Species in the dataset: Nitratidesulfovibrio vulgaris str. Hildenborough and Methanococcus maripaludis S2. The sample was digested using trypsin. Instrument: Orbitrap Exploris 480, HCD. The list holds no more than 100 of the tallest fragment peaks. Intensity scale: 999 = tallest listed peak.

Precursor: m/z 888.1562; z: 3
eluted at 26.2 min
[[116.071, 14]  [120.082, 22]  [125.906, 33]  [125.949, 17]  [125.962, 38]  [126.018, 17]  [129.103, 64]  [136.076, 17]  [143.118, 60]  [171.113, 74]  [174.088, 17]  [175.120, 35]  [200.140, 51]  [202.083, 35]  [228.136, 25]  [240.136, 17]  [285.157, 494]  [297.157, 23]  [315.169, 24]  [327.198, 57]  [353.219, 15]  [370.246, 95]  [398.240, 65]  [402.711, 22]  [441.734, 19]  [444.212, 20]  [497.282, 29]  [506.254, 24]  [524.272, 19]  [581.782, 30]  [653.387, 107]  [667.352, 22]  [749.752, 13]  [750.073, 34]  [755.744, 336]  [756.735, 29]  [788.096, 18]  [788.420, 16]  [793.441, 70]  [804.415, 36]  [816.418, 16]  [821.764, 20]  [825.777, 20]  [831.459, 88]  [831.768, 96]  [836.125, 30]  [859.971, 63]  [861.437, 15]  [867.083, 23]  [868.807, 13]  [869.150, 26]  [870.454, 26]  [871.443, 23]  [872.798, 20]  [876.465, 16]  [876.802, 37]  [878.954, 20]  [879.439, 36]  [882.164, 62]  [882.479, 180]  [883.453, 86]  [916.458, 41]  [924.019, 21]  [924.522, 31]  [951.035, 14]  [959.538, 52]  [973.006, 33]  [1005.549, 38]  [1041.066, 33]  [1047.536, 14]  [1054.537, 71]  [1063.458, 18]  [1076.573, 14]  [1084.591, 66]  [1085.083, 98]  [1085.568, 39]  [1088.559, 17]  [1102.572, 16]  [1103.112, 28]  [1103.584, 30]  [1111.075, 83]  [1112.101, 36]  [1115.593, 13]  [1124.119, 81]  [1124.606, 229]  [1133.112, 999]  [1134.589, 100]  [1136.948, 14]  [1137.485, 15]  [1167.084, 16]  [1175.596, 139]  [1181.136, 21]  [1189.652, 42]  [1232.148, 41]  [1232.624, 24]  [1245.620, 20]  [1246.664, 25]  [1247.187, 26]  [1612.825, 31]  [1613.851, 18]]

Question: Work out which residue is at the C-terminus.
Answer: R = arginine.

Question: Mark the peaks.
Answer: 136.076 = immonium Y, 143.118 = a2, 171.113 = b2, 175.120 = y1, 200.140 = AK internal, 228.136 = LN internal, 285.157 = b3, 327.198 = y5^2+, 370.246 = a4, 398.240 = b4, 441.734 = y7^2+, 497.282 = y4, 506.254 = y8^2+, 653.387 = y5, 793.441 = y20^3+, 816.418 = b8, 831.459 = y21^3+, 859.971 = y14^2+, 869.150 = y22^3+, 882.164 = p-H2O^3+, 882.479 = p-NH3^3+, 924.019 = y15^2+, 924.522 = y15^2+ M+1, 951.035 = y16-NH3^2+, 959.538 = y16^2+, 1005.549 = b18^2+, 1041.066 = y17^2+, 1084.591 = y18^2+, 1124.119 = y19-H2O^2+, 1124.606 = y19-NH3^2+, 1133.112 = y19^2+, 1181.136 = y20-NH3^2+, 1189.652 = y20^2+, 1246.664 = y21^2+

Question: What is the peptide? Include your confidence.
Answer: GLNLPSYAKPIVLREENDRPQPR
Match confidence: 0.99